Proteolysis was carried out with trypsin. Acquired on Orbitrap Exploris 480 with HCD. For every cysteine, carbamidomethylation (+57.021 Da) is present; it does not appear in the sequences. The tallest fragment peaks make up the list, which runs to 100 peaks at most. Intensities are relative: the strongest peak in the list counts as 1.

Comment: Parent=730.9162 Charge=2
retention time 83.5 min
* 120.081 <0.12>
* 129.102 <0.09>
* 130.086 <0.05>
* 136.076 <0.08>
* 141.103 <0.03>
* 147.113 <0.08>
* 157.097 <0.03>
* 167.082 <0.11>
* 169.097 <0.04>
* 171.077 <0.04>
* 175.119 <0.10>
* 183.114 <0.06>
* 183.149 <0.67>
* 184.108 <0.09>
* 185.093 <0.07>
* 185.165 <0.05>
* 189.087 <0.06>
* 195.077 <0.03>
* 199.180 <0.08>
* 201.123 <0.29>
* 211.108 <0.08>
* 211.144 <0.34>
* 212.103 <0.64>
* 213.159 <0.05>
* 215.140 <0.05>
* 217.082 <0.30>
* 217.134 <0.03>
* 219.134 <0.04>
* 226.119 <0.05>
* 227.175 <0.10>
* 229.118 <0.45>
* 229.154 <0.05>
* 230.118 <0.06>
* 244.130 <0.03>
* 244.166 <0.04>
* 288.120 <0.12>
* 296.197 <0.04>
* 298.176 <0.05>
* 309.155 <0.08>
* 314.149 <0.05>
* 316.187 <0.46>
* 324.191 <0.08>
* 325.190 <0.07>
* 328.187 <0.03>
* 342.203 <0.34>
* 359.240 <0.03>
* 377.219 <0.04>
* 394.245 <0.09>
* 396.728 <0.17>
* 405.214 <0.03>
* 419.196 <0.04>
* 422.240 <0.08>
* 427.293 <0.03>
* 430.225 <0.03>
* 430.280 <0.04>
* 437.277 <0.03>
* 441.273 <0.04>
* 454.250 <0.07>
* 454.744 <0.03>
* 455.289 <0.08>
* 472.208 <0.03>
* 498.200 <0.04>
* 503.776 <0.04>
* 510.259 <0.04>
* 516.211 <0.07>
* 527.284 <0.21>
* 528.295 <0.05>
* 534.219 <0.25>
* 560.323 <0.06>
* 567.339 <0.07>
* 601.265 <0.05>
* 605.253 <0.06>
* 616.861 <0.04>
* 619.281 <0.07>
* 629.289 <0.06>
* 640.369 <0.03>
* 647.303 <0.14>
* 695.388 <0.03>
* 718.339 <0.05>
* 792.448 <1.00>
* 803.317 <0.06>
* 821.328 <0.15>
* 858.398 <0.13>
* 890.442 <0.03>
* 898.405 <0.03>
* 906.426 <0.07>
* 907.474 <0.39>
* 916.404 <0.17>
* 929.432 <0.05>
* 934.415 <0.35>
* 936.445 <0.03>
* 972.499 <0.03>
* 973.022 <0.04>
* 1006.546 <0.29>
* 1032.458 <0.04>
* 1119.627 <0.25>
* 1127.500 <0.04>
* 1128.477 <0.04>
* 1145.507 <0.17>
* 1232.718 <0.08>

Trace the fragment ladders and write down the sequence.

Precursor m/z 730.9162 at 2+ works out to 1459.818 Da neutral mass.

y ladder from the C-terminus, baseline water + proton = 19.018:
y1 175.119: +156.101 = R
y3 359.240: +184.121 = tentatively A + L/I, order unknown
y4 430.280: +71.040 = A
y5 567.339: +137.059 = H
y6 695.388: +128.049 = Q
y7 792.448: +97.060 = P
y8 907.474: +115.026 = D
y9 1006.546: +99.072 = V
y10 1119.627: +113.081 = L/I
y11 1232.718: +113.091 = L/I
How far from the last y ion to MH+? 228.11 = tentatively D + L/I, or E + V, or M + P, order unknown

b series, N-terminal end first, starting from the mass of a proton (1.007):
b2 229.118: +228.111 = tentatively D + L/I, or E + V, or M + P, order unknown
b3 342.203: +113.085 = L/I
b4 455.289: +113.086 = L/I

The steps fix [gap 228.111]LLVDPQHA[gap 184.121]R, where a mass stands for residues that they leave open. Each L may be isoleucine.

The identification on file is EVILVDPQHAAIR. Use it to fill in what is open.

- EV: calculated 228.111, observed 228.111
- AI: calculated 184.121, observed 184.121
Peptide mass: 1459.815 Da (calculated).

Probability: 0.99
Annotated peaks: y1 = 175.12, y3 = 359.24, y4 = 430.28, y5 = 567.34, y6 = 695.39, y7 = 792.45, y7(2+) = 396.73, y8 = 907.47, y9 = 1006.55, y9(2+) = 503.78, y10 = 1119.63, y10(2+) = 560.32, y11 = 1232.72, y11(2+) = 616.86, b2 = 229.12, b3 = 342.20, b4 = 455.29, y8-17 = 890.44, b2-18 = 211.11, b3-18 = 324.19, b4-18 = 437.28, a2 = 201.12, a4 = 427.29, internal LVD = 328.19, internal ILVD = 441.27